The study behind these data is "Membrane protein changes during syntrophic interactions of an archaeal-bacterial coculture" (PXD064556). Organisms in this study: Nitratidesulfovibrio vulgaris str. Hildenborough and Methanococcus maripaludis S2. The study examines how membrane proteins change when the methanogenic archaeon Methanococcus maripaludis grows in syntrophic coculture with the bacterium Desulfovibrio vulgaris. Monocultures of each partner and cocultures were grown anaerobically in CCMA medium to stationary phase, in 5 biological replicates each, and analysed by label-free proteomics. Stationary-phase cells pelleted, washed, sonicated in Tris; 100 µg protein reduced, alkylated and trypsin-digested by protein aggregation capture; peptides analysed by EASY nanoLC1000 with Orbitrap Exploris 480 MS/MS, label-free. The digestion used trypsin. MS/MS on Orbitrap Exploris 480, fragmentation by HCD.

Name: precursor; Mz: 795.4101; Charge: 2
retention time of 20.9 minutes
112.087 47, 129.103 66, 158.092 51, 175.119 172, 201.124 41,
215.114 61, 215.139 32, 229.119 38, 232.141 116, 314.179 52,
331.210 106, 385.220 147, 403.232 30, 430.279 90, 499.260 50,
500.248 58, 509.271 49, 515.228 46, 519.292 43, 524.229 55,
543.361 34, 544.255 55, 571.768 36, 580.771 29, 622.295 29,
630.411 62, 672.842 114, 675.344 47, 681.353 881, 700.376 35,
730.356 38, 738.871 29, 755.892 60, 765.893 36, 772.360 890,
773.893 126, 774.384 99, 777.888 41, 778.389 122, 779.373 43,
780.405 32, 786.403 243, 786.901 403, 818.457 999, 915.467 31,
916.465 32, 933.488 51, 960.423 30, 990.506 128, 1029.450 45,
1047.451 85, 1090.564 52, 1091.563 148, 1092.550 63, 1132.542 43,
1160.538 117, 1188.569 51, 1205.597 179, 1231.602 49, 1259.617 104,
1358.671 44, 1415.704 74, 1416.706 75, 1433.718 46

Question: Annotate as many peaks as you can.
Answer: 175.119 -> y1 | 232.141 -> y2 | 331.210 -> y3 | 430.279 -> y4 | 543.361 -> y5 | 818.457 -> y8 | 933.488 -> y9 | 990.506 -> y10 | 1091.563 -> y11 | 1205.597 -> y12 | 681.353 -> y13^2+ | 738.871 -> y14^2+ | 229.119 -> b2 | 385.220 -> b3 | 499.260 -> b4 | 772.360 -> b7 | 960.423 -> b9 | 1047.451 -> b10 | 524.229 -> b10^2+ | 1160.538 -> b11 | 580.771 -> b11^2+ | 1259.617 -> b12 | 1358.671 -> b13 | 1415.704 -> b14 | 158.092 -> y1-NH3 | 215.114 -> y2-NH3 | 314.179 -> y3-NH3 | 915.467 -> y9-H2O | 916.465 -> y9-NH3 | 1188.569 -> y12-NH3 | 672.842 -> y13-NH3^2+ | 730.356 -> y14-NH3^2+ | 1029.450 -> b10-H2O | 515.228 -> b10-H2O^2+ | 571.768 -> b11-H2O^2+ | 201.124 -> a2 | 1132.542 -> a11 | 786.403 -> prec-H2O^2+ | 786.901 -> prec-NH3^2+ | 112.087 -> imm. R-NH3 | 1416.706 -> b14 13C

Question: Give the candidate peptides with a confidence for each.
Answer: LDRNTGN[Deamidated]GMSIVVGR - secure, 99%

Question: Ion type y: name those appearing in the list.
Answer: y1, y2, y3, y4, y5, y8, y9, y10, y11, y12, y13 and y14.

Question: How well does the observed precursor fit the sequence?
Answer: A theoretical m/z of 795.4068 puts the error at +4.1 ppm.